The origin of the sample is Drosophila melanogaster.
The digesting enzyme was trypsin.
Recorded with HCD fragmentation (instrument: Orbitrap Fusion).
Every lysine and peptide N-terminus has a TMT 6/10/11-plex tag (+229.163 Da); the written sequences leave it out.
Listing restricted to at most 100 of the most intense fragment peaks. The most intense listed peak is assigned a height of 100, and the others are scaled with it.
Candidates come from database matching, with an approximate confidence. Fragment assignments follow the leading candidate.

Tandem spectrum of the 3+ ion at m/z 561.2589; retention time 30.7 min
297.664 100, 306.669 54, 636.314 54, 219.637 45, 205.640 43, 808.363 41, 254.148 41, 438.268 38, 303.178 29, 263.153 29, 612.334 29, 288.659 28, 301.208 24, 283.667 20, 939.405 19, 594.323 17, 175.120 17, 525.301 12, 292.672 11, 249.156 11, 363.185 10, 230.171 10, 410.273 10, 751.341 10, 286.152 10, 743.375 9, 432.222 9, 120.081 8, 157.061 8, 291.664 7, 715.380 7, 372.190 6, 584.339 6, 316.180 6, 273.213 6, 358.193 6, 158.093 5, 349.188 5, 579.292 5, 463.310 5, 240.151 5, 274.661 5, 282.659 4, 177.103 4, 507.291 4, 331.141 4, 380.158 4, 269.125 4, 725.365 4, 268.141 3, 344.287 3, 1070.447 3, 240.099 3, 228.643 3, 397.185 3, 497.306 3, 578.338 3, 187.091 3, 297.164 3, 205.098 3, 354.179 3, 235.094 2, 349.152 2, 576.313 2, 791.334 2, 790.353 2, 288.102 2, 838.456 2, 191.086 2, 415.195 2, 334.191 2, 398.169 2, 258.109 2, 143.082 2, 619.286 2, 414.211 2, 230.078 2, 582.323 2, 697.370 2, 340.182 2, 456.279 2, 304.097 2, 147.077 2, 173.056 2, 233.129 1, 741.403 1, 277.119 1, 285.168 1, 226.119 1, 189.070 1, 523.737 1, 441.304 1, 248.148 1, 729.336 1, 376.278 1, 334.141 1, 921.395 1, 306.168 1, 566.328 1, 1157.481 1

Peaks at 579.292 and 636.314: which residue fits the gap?
Peak-to-peak difference 57.022; matches glycine (G), residue mass 57.021.

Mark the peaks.
175.120 [y1]; 303.178 [y2]; 432.222 [y3]; 579.292 [y4]; 636.314 [y5]; 751.341 [y6]; 808.363 [y7]; 939.405 [y8]; 1070.447 [y9]; 1157.481 [y10]; 301.208 [b1]; 438.268 [b2]; 219.637 [b2^2]; 525.301 [b3]; 263.153 [b3^2]; 612.334 [b4]; 306.669 [b4^2]; 743.375 [b5]; 372.190 [b5^2]; 523.737 [b8^2]; 158.093 [y1-17]; 285.168 [y2-18]; 286.152 [y2-17]; 414.211 [y3-18]; 415.195 [y3-17]; 619.286 [y5-17]; 790.353 [y7-18]; 791.334 [y7-17]; 921.395 [y8-18]; 507.291 [b3-18]; 254.148 [b3-18^2]; 594.323 [b4-18]; 297.664 [b4-18^2]; 725.365 [b5-18]; 363.185 [b5-18^2]; 273.213 [a1]; 410.273 [a2]; 497.306 [a3]; 584.339 [a4]; 715.380 [a5]; 173.056 [internal GD]; 177.103 [internal GF-28]; 189.070 [internal MG]; 205.098 [internal GF]; 230.078 [internal GDG]; 240.099 [internal EQ-18]; 258.109 [internal EQ]; 277.119 [internal FE]; 304.097 [internal MGD]; 334.141 [internal GFE]; 120.081 [imm F]; 230.171 [tag ion]

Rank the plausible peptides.
1) AHSSMMGDGFEQR 99%

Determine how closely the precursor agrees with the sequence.
m/z calculated: 561.2590. Resulting error: -0.1 ppm.

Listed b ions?
b1, b2, b3, b4, b5 and b8.